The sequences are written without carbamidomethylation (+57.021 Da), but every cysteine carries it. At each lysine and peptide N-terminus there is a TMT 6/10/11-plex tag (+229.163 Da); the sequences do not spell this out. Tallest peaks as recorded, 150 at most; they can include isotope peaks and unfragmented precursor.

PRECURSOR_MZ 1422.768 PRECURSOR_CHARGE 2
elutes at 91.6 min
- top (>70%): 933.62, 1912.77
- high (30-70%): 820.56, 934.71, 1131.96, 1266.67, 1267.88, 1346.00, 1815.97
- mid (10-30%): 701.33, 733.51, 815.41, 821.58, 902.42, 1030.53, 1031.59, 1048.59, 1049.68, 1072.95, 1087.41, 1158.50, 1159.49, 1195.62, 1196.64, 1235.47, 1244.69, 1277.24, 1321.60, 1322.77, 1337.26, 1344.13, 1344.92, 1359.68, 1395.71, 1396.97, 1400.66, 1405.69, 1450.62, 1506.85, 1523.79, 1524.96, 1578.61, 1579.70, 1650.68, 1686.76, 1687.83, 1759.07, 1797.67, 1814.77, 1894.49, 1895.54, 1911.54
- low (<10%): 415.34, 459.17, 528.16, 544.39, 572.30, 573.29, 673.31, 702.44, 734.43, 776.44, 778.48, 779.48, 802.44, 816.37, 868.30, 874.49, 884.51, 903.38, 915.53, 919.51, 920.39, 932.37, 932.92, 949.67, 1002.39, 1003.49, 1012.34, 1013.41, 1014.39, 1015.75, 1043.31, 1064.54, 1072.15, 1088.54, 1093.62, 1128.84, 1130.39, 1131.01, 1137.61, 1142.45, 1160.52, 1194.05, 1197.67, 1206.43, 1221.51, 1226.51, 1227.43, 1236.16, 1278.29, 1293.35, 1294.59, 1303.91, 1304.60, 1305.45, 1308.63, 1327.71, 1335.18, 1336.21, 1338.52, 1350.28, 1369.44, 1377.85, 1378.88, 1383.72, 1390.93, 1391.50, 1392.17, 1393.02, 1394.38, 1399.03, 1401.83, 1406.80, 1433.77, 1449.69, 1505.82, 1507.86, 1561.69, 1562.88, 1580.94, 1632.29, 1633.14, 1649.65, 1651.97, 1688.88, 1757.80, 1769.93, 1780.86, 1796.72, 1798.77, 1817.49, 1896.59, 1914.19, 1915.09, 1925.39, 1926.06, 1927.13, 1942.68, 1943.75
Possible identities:
- QTIENSQGAYQEAFDISKK - 99%
Formula: C117[13C]12H205N28[15N]3O40; Theoretical neutral mass: 2843.5274 Da; Matched intensity: 40%; Neutral mass: 2843.521 Da; Residues the ladder does not order: Q1-T2
Peak assignments: 459.17 = b_2, 544.39 = a_3, 572.30 = b_3, 573.29 = b_3 iso1, 673.31 = a_4, 701.33 = b_4, 702.44 = b_4 iso1, 733.51 = y_2, 734.43 = y_2 iso1, 802.44 = y_3-H2O, 815.41 = b_5, 816.37 = b_5 iso1, 820.56 = y_3, 821.58 = y_3 iso1, 874.49 = a_6, 884.51 = b_6-H2O, 902.42 = b_6, 903.38 = b_6 iso1, 915.53 = y_4-H2O, 933.62 = y_4, 934.71 = y_4 iso1, 1002.39 = a_7, 1030.53 = b_7, 1048.59 = y_5, 1049.68 = y_5 iso1, 1087.41 = b_8, 1088.54 = b_8 iso1, 1158.50 = b_9, 1159.49 = b_9 iso1, 1195.62 = y_6, 1196.64 = y_6 iso1, 1266.67 = y_7, 1304.60 = b_10-NH3, 1321.60 = b_10, 1322.77 = b_10 iso1, 1395.71 = y_8, 1449.69 = b_11, 1505.82 = y_9-H2O, 1523.79 = y_9, 1561.69 = b_12-NH3, 1562.88 = b_12-NH3 iso1, 1578.61 = b_12, 1649.65 = b_13, 1686.76 = y_10, 1796.72 = b_14, 1926.06 = y_13-NH3

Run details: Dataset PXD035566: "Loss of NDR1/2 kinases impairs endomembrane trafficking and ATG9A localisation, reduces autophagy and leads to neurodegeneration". The material is from Mus musculus. The study asks how loss of the kinases NDR1 and NDR2 in neurons affects brain proteostasis, endocytosis and autophagy. Hippocampi from five neuron-specific Ndr1/2 double knockout mice and five control littermates at postnatal day 20 were TMT 10-plex labelled and analysed for total proteome and phosphoproteome. Only two runs are deposited: one high-pH fraction of the total proteome acquired with two fragmentation methods. Digestion enzyme: trypsin. Mass spectrometer: Orbitrap Eclipse. Fragmentation method: CID. The fragment scans are low resolution (about ±0.5 m/z).